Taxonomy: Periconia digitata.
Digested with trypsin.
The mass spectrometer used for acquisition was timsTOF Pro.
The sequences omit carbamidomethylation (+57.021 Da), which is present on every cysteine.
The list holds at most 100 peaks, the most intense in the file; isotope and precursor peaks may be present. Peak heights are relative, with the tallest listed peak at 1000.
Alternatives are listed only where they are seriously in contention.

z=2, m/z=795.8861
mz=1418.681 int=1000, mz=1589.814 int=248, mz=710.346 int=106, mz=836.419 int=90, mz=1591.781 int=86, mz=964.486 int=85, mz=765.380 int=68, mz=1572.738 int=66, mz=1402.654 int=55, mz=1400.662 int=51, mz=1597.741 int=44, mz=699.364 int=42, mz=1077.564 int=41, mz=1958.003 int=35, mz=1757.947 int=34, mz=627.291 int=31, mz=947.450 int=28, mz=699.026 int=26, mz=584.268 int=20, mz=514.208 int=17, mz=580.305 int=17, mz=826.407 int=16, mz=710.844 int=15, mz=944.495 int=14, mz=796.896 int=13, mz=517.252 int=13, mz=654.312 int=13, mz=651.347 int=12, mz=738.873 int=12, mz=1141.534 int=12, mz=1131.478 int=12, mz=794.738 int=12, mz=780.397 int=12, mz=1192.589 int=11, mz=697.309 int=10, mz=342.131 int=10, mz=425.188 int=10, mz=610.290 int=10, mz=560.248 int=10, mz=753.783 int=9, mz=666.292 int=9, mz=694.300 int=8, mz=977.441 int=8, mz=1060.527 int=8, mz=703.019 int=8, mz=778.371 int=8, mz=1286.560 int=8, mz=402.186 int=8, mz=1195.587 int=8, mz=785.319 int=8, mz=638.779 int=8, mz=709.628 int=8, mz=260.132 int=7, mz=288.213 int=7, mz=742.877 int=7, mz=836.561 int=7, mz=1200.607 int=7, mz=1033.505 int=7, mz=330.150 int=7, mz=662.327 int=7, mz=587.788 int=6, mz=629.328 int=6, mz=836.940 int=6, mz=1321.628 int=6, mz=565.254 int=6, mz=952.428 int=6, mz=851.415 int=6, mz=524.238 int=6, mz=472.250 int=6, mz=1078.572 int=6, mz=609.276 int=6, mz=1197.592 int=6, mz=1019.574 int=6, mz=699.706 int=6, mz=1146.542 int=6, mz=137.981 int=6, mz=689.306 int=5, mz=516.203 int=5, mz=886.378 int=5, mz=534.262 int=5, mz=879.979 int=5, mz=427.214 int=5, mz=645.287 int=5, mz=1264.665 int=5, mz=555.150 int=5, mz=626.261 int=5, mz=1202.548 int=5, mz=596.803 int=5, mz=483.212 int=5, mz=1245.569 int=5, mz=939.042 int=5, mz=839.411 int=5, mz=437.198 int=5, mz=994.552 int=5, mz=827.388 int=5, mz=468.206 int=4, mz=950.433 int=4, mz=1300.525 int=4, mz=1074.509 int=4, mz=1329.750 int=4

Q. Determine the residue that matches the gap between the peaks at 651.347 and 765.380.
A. A residue mass of 114.043, that of asparagine (N), matches the observed gap of 114.033.

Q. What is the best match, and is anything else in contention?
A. ATPEDLQANAEYIR (99%)

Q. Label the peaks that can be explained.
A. 514.208: b5 | 580.305: y4 | 587.788: y10-H2O++ | 596.803: y10++ | 609.276: b6-H2O | 627.291: b6 | 651.347: y5 | 765.380: y6 | 826.407: b8 | 836.419: y7 | 947.450: y8-NH3 | 964.486: y8 | 1060.527: y9-NH3 | 1077.564: y9 | 1078.572: y9 isotope | 1192.589: y10 | 1286.560: b12-NH3 | 1321.628: y11 | 1400.662: y12-H2O | 1418.681: y12

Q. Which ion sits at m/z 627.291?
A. m/z 627.291 is labelled b6, which refers to the first 6 residues (ATPEDL), charge 1+.